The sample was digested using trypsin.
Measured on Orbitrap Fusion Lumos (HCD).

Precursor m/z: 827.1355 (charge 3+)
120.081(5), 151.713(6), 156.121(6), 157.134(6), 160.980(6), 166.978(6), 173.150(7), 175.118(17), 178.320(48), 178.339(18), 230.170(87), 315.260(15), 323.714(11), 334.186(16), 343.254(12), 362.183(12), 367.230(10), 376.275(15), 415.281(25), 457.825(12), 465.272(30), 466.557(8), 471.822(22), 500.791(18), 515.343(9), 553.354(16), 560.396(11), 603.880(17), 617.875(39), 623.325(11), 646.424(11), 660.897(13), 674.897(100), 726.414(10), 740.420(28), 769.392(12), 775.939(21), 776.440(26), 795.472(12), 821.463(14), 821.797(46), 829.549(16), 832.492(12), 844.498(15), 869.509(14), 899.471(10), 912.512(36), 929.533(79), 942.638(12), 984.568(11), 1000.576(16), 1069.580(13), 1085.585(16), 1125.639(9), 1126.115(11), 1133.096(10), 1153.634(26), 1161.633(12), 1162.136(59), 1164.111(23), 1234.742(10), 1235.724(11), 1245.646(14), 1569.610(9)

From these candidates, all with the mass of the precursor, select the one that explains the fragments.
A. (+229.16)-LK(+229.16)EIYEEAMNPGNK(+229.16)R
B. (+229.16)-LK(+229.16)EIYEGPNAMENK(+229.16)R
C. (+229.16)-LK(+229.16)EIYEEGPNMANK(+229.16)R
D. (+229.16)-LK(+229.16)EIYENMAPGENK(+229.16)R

(+229.16)-LK(+229.16)EIYENMAPGENK(+229.16)R (D). Matched b and y ions stand at 14 for A, 14 for B, 14 for C and 22 for D.

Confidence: 99%
Peak labels: 175.118 -> y1; 230.170 -> intact tag; 315.260 -> a1; 323.714 -> y3^2; 343.254 -> b1; 415.281 -> b3^2; 465.272 -> y6^2; 471.822 -> b4^2; 500.791 -> y7^2; 515.343 -> y2-NH3; 553.354 -> b5^2; 617.875 -> b6^2; 623.325 -> y9^2; 646.424 -> y3; 674.897 -> b7^2; 740.420 -> b8^2; 769.392 -> y11^2; 775.939 -> b9^2; 776.440 -> b9^2 isotope; 821.463 -> prec-NH3^3; 829.549 -> b3; 832.492 -> y5; 912.512 -> y6-NH3; 929.533 -> y6; 942.638 -> b4; 1000.576 -> y7; 1234.742 -> b6; 1245.646 -> y9